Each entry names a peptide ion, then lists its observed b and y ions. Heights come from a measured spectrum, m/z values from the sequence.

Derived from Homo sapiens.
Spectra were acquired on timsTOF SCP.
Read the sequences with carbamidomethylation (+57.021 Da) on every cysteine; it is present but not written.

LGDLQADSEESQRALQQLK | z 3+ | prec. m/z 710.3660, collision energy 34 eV
260.197[13%] [y2]
286.140[60%] [b3]
388.255[18%] [y3]
399.224[35%] [b4]
527.282[20%] [b5]
536.317[17%] [y9^2+]
598.320[16%] [b6]
629.398[17%] [y5]
665.360[22%] [y11^2+]
700.435[10%] [y6]
708.876[18%] [y12^2+]
713.346[21%] [b7]
750.850[18%] [b14^2+]
766.389[36%] [y13^2+]
801.908[100%] [y14^2+]
807.392[21%] [b15^2+]
856.536[15%] [y7]
865.937[17%] [y15^2+]
871.421[16%] [b16^2+]
935.451[18%] [b17^2+]
979.993[38%] [y17^2+]
984.595[3%] [y8]
1008.503[23%] [y18^2+]
1071.627[3%] [y9]
1500.693[6%] [b14]

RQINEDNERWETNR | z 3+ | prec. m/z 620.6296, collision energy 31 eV
285.167[8%] [b2]
390.210[27%] [y3]
398.251[67%] [b3]
431.220[73%] [y6^2+]
495.741[68%] [y7^2+]
512.294[35%] [b4]
519.252[56%] [y4]
552.763[100%] [y8^2+]
610.276[39%] [y9^2+]
641.337[22%] [b5]
705.331[8%] [y5]
756.363[47%] [b6]
870.406[8%] [b7]
999.449[29%] [b8]

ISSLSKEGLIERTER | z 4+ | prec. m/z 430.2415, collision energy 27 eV
281.159[9%] [y4^2+]
288.155[20%] [b3]
304.162[27%] [y2]
345.680[85%] [y5^2+]
401.239[64%] [b4]
405.209[24%] [y3]
487.275[59%] [y8^2+]
488.271[73%] [b5]
551.796[100%] [y9^2+]
615.844[59%] [y10^2+]
659.360[81%] [y11^2+]
707.899[79%] [b13^2+]
715.902[61%] [y12^2+]

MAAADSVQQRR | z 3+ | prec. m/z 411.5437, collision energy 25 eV
294.172[27%] [y4^2+]
387.222[57%] [y6^2+]
444.736[58%] [y7^2+]
480.254[61%] [y8^2+]
515.773[100%] [y9^2+]
551.292[92%] [y10^2+]
773.438[22%] [y6]
959.502[37%] [y8]

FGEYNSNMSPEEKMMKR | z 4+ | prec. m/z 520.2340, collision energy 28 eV
303.214[14%] [y2]
334.140[41%] [b3]
524.768[100%] [y8^2+]
565.295[16%] [y4]
568.284[55%] [y9^2+]
611.246[20%] [b5]
633.804[59%] [y10^2+]
690.825[35%] [y11^2+]
693.390[46%] [y5]
734.341[36%] [y12^2+]
822.432[8%] [y6]
872.894[38%] [y14^2+]
951.475[16%] [y7]
1048.528[51%] [y8]

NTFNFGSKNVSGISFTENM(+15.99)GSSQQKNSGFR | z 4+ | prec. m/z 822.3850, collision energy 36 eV
216.098[28%] [b2]
322.187[18%] [y2]
354.693[53%] [y6^2+]
363.166[24%] [b3]
448.717[43%] [b8^2+]
466.241[64%] [y4]
477.209[77%] [b4]
526.268[6%] [y9^2+]
555.272[100%] [b10^2+]
569.784[44%] [y10^2+]
580.284[22%] [y5]
598.294[61%] [y11^2+]
598.788[57%] [b11^2+]
624.278[39%] [b5]
627.299[20%] [b12^2+]
671.812[32%] [y12^2+]
681.299[32%] [b6]
708.379[15%] [y6]
728.833[65%] [y13^2+]
768.331[30%] [b7]
793.355[86%] [y14^2+]
800.891[50%] [b15^2+]
836.437[20%] [y7]
843.879[23%] [y15^2+]
851.415[41%] [b16^2+]
896.426[26%] [b8]
917.413[45%] [y16^2+]
960.929[26%] [y17^2+]
1010.469[15%] [b9]
1046.476[47%] [b19^2+]
1051.528[24%] [y9]
1089.498[28%] [y20^2+]
1109.537[32%] [b10]
1253.591[20%] [b12]

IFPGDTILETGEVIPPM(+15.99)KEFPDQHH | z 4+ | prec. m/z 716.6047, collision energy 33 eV
261.160[36%] [b2]
293.136[57%] [y2]
317.141[91%] [y5^2+]
358.213[17%] [b3]
421.194[79%] [y3]
519.244[8%] [y8^2+]
530.261[11%] [b5]
536.221[19%] [y4]
631.309[39%] [b6]
633.274[50%] [y5]
641.288[11%] [y10^2+]
689.814[100%] [y11^2+]
744.393[12%] [b7]
746.356[55%] [y12^2+]
780.342[45%] [y6]
795.890[45%] [y13^2+]
857.477[9%] [b8]
888.922[43%] [y15^2+]
1253.600[20%] [y22^2+]
1378.621[48%] [y11]

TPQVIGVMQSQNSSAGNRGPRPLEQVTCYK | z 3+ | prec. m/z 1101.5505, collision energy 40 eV
327.166[42%] [b3]
426.235[100%] [b4]
539.319[21%] [b5]
571.254[38%] [y4]
695.409[9%] [b7]

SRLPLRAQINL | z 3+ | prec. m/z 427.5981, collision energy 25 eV
246.145[51%] [y2]
357.224[61%] [b3]
359.229[24%] [y3]
362.235[30%] [b6^2+]
397.753[50%] [b7^2+]
461.783[84%] [b8^2+]
462.785[100%] [y8^2+]
487.287[28%] [y4]
518.325[52%] [b9^2+]
519.327[47%] [y9^2+]
567.361[76%] [b5]
575.346[100%] [b10^2+]
794.500[16%] [b7]
922.558[16%] [b8]

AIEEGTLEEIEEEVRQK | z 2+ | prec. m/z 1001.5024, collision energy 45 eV
275.171[14%] [y2]
314.171[65%] [b3]
431.272[57%] [y3]
500.235[54%] [b5]
530.341[100%] [y4]
601.283[76%] [b6]
659.383[65%] [y5]
714.367[65%] [b7]
788.426[32%] [y6]
843.409[62%] [b8]
1030.553[67%] [y8]

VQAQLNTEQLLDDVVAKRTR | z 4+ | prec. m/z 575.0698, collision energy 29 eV
228.134[16%] [b2]
299.171[38%] [b3]
316.204[61%] [y5^2+]
415.272[95%] [y7^2+]
427.230[95%] [b4]
432.268[16%] [y3]
472.785[39%] [y8^2+]
530.299[95%] [y9^2+]
540.314[34%] [b5]
560.363[28%] [y4]
586.841[100%] [y10^2+]
631.400[29%] [y5]
643.383[40%] [y11^2+]
654.357[22%] [b6]
707.412[59%] [y12^2+]
755.405[25%] [b7]
771.934[78%] [y13^2+]
879.479[32%] [y15^2+]
884.447[23%] [b8]
936.021[33%] [y16^2+]
1012.506[23%] [b9]
1059.591[36%] [y9]

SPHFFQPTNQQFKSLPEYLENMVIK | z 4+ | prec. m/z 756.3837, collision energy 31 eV
260.197[18%] [y2]
322.151[49%] [b3]
359.265[68%] [y3]
469.219[82%] [b4]
471.727[100%] [b8^2+]
490.306[53%] [y4]
505.273[76%] [y8^2+]
528.749[52%] [b9^2+]
604.349[64%] [y5]
616.288[52%] [b5]
618.321[61%] [y10^2+]
656.807[50%] [b11^2+]
674.863[42%] [y11^2+]
733.391[62%] [y6]
744.346[58%] [b6]
782.426[31%] [y13^2+]
794.389[66%] [b13^2+]
837.905[46%] [b14^2+]
846.475[41%] [y7]
894.447[53%] [b15^2+]
919.990[73%] [y15^2+]
1007.495[45%] [b17^2+]
1009.539[51%] [y8]
1056.490[41%] [b9]
1089.026[48%] [b18^2+]
1091.564[22%] [y18^2+]

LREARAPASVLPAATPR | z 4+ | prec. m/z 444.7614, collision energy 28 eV
272.172[65%] [y2]
306.677[75%] [y6^2+]
313.690[84%] [b5^2+]
373.219[9%] [y3]
399.235[52%] [b3]
433.254[100%] [b8^2+]
444.257[94%] [y4]
470.272[31%] [b4]
476.770[71%] [b9^2+]
515.294[43%] [y5]
526.304[54%] [b10^2+]
540.314[38%] [y11^2+]
582.846[56%] [b11^2+]
612.346[21%] [y6]
697.410[37%] [b6]
824.499[27%] [y8]
952.532[19%] [b9]

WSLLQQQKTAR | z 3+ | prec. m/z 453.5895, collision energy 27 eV
274.119[17%] [b2]
347.204[43%] [y3]
366.212[42%] [y6^2+]
387.203[34%] [b3]
430.241[78%] [y7^2+]
475.299[100%] [y4]
486.783[45%] [y8^2+]
500.287[49%] [b4]
543.325[24%] [y9^2+]
586.841[40%] [y10^2+]
603.357[38%] [y5]
731.416[61%] [y6]
859.474[65%] [y7]